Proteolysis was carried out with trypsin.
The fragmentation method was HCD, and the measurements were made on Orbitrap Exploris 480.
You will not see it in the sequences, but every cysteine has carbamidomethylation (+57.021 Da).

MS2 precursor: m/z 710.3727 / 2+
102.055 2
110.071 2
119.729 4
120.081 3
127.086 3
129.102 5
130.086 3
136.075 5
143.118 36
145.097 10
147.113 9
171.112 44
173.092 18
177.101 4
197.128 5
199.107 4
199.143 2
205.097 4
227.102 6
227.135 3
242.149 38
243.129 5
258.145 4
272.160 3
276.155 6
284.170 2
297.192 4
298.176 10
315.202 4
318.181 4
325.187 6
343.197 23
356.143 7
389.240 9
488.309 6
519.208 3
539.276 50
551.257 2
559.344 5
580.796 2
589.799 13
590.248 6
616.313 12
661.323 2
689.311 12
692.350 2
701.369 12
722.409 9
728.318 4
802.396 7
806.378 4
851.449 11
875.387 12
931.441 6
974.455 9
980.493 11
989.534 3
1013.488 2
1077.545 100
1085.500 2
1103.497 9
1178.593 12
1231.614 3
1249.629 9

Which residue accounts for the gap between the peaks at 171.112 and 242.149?
Gap 71.037: alanine (A), residue mass 71.037.

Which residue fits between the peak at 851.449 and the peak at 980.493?
Gap: 129.044 | Match: glutamate (E) | Residue mass: 129.043

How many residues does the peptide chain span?
It has 13 residues.

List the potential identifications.
GLATPEEYAVLEK, 99%

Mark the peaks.
102.055 is imm(E); 129.102 is y1-H2O; 130.086 is y1-NH3; 136.075 is imm(Y); 143.118 is a2; 145.097 is AT-CO internal; 147.113 is y1; 171.112 is b2; 173.092 is AT internal; 199.107 is TP internal; 227.102 is PE internal; 242.149 is b3; 258.145 is y2-H2O; 276.155 is y2; 315.202 is a4; 325.187 is b4-H2O; 343.197 is b4; 356.143 is PEE internal; 389.240 is y3; 488.309 is y4; 519.208 is PEEY internal; 539.276 is y9++; 559.344 is y5; 580.796 is y10-H2O++; 589.799 is y10++; 590.248 is PEEYA internal; 616.313 is y11-H2O++; 689.311 is PEEYAV internal; 701.369 is precursor-H2O++; 722.409 is y6; 851.449 is y7; 980.493 is y8; 1013.488 is b10-H2O; 1077.545 is y9; 1178.593 is y10; 1231.614 is y11-H2O; 1249.629 is y11
Probable second peptide in the scan: GFIEVFDEEAHK [z=2] - 205.097 is b2; 284.170 is y2; 318.181 is b3; 728.318 is y6; 875.387 is y7; 974.455 is y8; 1103.497 is y9